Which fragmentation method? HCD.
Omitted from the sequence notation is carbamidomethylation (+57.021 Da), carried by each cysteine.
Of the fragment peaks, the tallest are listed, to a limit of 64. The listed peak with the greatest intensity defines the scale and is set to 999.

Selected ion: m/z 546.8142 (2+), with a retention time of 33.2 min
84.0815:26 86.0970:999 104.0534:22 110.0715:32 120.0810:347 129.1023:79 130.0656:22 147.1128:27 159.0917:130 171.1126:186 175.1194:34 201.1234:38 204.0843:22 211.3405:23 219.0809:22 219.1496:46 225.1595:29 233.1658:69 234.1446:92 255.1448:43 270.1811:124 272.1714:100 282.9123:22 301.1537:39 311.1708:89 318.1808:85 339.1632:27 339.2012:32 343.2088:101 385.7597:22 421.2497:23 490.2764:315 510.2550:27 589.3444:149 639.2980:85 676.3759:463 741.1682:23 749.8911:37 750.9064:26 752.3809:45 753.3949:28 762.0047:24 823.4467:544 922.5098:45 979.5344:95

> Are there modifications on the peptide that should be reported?
Nope.

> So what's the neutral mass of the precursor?
With 1.00728 as the proton mass, (m/z − 1.00728) × 2 = 1091.614 Da.

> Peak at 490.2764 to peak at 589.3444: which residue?
Difference 99.0680, in line with valine (V) (residue mass 99.0684).

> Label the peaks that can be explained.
[(175.1194, "y1 +R"), (272.1714, "y2 +P"), (343.2088, "y3 +A"), (490.2764, "y4 +F"), (589.3444, "y5 +V"), (676.3759, "y6 +S"), (823.4467, "y7 +F"), (922.5098, "y8 +V"), (979.5344, "y9 +G"), (171.1126, "b2 +LG"), (270.1811, "b3 +V"), (255.1448, "y2-NH3"), (318.1808, "int. VFA"), (86.0970, "immonium L/I"), (120.0810, "immonium F")]

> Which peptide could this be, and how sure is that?
LGVFSVFAPR (99%)